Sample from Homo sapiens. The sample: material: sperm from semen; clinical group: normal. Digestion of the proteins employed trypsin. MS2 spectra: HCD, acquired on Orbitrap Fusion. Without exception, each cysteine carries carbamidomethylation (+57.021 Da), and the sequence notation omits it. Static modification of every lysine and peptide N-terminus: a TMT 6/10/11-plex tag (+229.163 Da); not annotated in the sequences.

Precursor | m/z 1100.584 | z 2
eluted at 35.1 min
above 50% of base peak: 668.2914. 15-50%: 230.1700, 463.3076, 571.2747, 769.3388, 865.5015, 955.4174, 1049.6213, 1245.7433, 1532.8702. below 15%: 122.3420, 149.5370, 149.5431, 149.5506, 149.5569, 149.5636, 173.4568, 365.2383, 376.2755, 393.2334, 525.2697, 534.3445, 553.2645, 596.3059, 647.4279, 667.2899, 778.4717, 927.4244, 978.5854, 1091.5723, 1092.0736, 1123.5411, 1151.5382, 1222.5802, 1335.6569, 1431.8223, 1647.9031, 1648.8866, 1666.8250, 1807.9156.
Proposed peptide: YCN(+0.98)TWPVAISMLASK - very strong, 99%
Theoretical neutral mass: 2199.1474 Da | Share of listed intensity explained: 86% | Bond coverage: 13 of 14 | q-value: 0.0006 | Protein match: Sorbitol dehydrogenase (SORD, Q00796) | Protein positions: 300-314 | Observed mass: 2199.153 Da | Order not shown by the fragments: P6-V7
Interpreted peaks:
230.1700: intact tag
365.2383: a_1
376.2755: y_1
393.2334: b_1
463.3076: y_2
525.2697: a_2
534.3445: y_3
553.2645: b_2
647.4279: y_4
668.2914: b_3
769.3388: b_4
778.4717: y_5
865.5015: y_6
927.4244: a_5
955.4174: b_5
978.5854: y_7
1049.6213: y_8
1091.5723: prec-H2O 2+
1092.0736: prec-NH3 2+
1123.5411: a_7
1151.5382: b_7
1222.5802: b_8
1245.7433: y_10
1335.6569: b_9
1431.8223: y_11
1532.8702: y_12
1647.9031: y_13
1666.8250: b_12
1807.9156: y_14